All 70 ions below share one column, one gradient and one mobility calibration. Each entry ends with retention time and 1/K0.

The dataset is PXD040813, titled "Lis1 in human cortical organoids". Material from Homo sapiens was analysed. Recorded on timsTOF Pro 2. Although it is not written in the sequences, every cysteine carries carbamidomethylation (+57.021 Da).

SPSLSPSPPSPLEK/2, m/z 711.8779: 39.8 min, 1/K0 0.925
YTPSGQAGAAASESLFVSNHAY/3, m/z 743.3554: 53.2 min, 1/K0 0.951
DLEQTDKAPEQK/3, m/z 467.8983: 10.0 min, 1/K0 0.699
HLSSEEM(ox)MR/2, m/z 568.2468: 6.6 min, 1/K0 0.858
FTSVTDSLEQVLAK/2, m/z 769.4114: 67.6 min, 1/K0 1.012
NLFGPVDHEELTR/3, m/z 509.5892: 44.1 min, 1/K0 0.792
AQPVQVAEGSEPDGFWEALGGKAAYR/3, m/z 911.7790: 64.2 min, 1/K0 0.964
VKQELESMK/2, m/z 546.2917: 9.8 min, 1/K0 0.860
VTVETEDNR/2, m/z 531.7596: 8.8 min, 1/K0 0.809
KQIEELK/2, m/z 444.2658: 6.2 min, 1/K0 0.784
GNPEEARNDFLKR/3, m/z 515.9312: 17.9 min, 1/K0 0.748
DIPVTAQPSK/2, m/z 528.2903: 21.8 min, 1/K0 0.822
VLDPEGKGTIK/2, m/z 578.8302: 14.7 min, 1/K0 0.878
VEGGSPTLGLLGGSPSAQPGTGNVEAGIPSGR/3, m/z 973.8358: 61.9 min, 1/K0 0.989
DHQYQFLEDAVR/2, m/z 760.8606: 48.4 min, 1/K0 0.969
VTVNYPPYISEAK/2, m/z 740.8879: 47.6 min, 1/K0 0.964
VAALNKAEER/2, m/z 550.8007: 7.5 min, 1/K0 0.849
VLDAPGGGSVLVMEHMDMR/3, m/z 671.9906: 58.6 min, 1/K0 0.892
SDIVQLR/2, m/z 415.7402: 25.8 min, 1/K0 0.747
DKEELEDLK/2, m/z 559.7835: 18.7 min, 1/K0 0.868
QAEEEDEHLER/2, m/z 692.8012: 8.4 min, 1/K0 0.930
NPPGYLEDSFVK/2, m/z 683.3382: 47.6 min, 1/K0 0.931
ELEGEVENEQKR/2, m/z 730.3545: 11.9 min, 1/K0 0.982
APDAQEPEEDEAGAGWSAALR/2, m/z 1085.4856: 49.8 min, 1/K0 1.119
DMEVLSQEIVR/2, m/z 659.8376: 55.2 min, 1/K0 0.914
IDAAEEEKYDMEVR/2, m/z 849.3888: 33.1 min, 1/K0 1.011
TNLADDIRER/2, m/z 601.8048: 32.4 min, 1/K0 0.870
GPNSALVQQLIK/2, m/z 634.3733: 51.1 min, 1/K0 0.913
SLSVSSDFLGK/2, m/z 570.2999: 48.3 min, 1/K0 0.868
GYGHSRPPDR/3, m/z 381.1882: 3.5 min, 1/K0 0.638
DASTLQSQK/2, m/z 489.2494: 4.2 min, 1/K0 0.796
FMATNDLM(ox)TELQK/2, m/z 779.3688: 47.5 min, 1/K0 0.995
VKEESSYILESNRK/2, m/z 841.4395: 15.6 min, 1/K0 1.095
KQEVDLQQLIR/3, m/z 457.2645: 45.1 min, 1/K0 0.737
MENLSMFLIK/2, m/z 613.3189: 67.0 min, 1/K0 0.876
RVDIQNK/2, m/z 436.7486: 1.6 min, 1/K0 0.755
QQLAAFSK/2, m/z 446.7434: 19.1 min, 1/K0 0.770
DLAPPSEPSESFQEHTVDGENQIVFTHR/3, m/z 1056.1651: 53.8 min, 1/K0 0.996
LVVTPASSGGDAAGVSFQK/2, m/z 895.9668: 45.0 min, 1/K0 1.053
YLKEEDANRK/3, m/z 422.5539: 3.7 min, 1/K0 0.715
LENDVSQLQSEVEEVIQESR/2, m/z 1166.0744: 83.9 min, 1/K0 1.211
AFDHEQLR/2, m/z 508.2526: 11.7 min, 1/K0 0.847
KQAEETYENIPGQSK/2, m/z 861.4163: 17.7 min, 1/K0 1.022
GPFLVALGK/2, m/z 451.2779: 51.8 min, 1/K0 0.773
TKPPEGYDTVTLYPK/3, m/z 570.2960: 38.5 min, 1/K0 0.770
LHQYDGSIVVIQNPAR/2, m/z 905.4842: 43.6 min, 1/K0 1.064
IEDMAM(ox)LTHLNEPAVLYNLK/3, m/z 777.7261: 68.6 min, 1/K0 0.889
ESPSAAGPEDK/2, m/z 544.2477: 6.2 min, 1/K0 0.825
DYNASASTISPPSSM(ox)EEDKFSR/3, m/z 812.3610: 38.7 min, 1/K0 0.890
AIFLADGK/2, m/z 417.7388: 31.1 min, 1/K0 0.736
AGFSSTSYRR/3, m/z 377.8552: 9.3 min, 1/K0 0.668
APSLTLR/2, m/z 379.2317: 24.5 min, 1/K0 0.728
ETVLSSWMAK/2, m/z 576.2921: 51.2 min, 1/K0 0.856
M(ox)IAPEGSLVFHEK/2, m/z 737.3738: 37.5 min, 1/K0 1.020
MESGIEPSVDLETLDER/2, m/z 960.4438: 59.5 min, 1/K0 1.077
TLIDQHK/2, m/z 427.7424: 6.2 min, 1/K0 0.755
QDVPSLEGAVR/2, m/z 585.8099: 36.6 min, 1/K0 0.858
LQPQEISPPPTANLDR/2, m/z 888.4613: 45.1 min, 1/K0 1.029
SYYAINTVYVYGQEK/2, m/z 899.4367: 53.6 min, 1/K0 1.056
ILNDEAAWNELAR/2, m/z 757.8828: 55.6 min, 1/K0 0.962
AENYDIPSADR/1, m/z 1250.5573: 25.5 min, 1/K0 1.522
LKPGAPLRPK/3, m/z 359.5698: 9.6 min, 1/K0 0.704
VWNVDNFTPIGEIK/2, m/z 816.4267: 68.4 min, 1/K0 1.010
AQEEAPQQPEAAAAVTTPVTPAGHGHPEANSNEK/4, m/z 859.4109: 31.6 min, 1/K0 0.985
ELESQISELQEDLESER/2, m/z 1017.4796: 65.7 min, 1/K0 1.117
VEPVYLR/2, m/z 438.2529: 34.8 min, 1/K0 0.760
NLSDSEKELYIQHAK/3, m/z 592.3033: 28.0 min, 1/K0 0.843
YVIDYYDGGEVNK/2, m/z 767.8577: 44.3 min, 1/K0 0.979
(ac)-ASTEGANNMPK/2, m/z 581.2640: 20.7 min, 1/K0 0.877
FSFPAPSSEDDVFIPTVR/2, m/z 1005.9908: 75.9 min, 1/K0 1.108